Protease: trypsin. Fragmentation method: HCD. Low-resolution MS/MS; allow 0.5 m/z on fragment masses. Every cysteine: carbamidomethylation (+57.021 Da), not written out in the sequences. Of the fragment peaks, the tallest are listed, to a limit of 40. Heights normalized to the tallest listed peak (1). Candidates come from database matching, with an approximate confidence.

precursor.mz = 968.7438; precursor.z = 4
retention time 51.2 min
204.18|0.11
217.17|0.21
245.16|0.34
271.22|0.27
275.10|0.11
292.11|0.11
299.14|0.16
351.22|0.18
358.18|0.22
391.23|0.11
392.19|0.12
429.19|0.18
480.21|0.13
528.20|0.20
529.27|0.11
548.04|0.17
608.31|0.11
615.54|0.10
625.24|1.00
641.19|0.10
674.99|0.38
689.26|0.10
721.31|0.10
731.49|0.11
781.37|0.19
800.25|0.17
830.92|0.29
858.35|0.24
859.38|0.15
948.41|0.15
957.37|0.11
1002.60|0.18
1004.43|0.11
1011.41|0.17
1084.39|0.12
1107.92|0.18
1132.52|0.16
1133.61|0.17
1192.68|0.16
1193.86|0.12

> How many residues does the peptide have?
Residue count: 35.

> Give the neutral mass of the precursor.
First m/z − 1.00728, then × 4: 3870.946 Da.

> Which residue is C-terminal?
Residue: lysine (K).

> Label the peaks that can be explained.
625.24 -> y11^2 | 830.92 -> b16^2 | 858.35 -> y7 | 781.37 -> b15^2 | 351.22 -> y3 | 1011.41 -> b19^2 | 1133.61 -> y10-H2O | 800.25 -> b8 | 548.04 -> y9^2 | 299.14 -> b4 | 1132.52 -> b11 | 859.38 -> y7+i | 480.21 -> y4 | 957.37 -> y8 | 1004.43 -> b10 | 204.18 -> y2 | 608.31 -> y5 | 615.54 -> b12^2 | 721.31 -> y6

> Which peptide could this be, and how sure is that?
AAGVKEEDFGKPFIAVCNSYIDIVPGHVHLQEFGK
Match confidence: 99%

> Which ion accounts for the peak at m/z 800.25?
The ion observed at m/z 800.25 is b8. It represents the first 8 residues (AAGVKEED), charge 1+.

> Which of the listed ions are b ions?
b4, b8, b10, b11, b12, b15, b16 and b19.